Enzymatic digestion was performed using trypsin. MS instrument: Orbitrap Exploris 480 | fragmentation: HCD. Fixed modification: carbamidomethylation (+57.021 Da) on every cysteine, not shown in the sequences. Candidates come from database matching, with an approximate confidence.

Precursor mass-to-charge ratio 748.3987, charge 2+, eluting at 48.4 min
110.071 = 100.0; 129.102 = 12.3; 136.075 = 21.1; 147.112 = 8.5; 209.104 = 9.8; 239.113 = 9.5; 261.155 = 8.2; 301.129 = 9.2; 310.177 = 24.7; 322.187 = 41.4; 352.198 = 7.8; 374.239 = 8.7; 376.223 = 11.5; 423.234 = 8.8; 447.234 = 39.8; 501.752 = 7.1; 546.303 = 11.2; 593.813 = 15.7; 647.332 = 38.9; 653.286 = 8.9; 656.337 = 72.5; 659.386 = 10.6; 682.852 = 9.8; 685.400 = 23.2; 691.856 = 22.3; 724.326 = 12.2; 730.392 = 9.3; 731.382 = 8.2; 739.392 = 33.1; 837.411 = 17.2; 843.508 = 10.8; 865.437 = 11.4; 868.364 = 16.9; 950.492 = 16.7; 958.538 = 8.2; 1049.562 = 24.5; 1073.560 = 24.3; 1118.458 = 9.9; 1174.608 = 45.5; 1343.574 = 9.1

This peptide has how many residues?
The peptide is 13 residues long.

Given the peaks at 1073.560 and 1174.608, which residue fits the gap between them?
The gap comes to 101.048. The residue that fits is threonine (T), residue mass 101.048.

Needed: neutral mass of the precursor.
The value is 1494.783 Da, the product of (m/z − 1.00728) and 2.

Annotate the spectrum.
110.071 (imm. H), 129.102 (y1-H2O), 136.075 (imm. Y), 147.112 (y1), 209.104 (internal AH), 239.113 (internal HT), 301.129 (internal HY), 310.177 (y2), 322.187 (b3), 423.234 (b4), 447.234 (y3), 546.303 (y4), 593.813 (b11++), 647.332 (y11-H2O++), 653.286 (b6), 656.337 (y11++), 659.386 (y5), 682.852 (y12-H2O++), 691.856 (y12++), 724.326 (b7), 739.392 (precursor-H2O++), 837.411 (b8), 843.508 (y7), 950.492 (b9), 958.538 (y8), 1049.562 (b10), 1073.560 (y9), 1174.608 (y10)

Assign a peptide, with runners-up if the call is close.
IAHTDDAILVHYK 99%

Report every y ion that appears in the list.
y1, y2, y3, y4, y5, y7, y8, y9, y10, y11 and y12.

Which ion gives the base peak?
m/z 110.071 represents imm. H, namely the immonium ion of histidine.

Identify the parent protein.
Carbohydrate-binding domain-containing protein (BILFYP9_04041, A0A6N2X0G1, Bacteroides intestinalis), residues 86 to 98 (shared; other genes: 5).